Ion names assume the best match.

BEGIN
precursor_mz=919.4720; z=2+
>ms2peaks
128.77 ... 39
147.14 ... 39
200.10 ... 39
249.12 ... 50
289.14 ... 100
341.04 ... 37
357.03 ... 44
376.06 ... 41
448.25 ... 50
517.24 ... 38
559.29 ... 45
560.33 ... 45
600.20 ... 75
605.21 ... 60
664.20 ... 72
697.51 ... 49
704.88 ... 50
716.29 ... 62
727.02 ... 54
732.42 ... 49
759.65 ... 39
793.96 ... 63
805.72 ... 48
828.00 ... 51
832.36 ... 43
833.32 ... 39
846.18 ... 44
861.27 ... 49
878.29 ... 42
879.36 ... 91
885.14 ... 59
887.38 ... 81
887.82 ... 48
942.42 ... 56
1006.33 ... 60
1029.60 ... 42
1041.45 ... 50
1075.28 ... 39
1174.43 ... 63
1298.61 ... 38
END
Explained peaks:
ion	m/z
y1	147.14
y3	289.14
y5	517.24
y6	664.20
y9	1006.33
b5	605.21
b7	832.36
b10	1174.43
y2-H2O	200.10
b6-NH3	716.29
Call: KTFVEQVNEVM[Oxidation]EVAAK (prob. 0.90)
PTMs: oxidation on M11 | Molecular formula: C80H132N20O27S | Calculated monoisotopic mass: 1836.9292 Da | Cleavages seen: 6 of 15 | Observed mass: 1836.929 Da

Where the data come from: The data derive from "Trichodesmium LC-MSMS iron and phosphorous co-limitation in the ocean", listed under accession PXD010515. The sample comes from Trichodesmium erythraeum IMS101. The sample: strain: IMS101. Digested with trypsin. Instrument = Orbitrap Fusion. Low-resolution MS/MS; allow 0.5 m/z on fragment masses.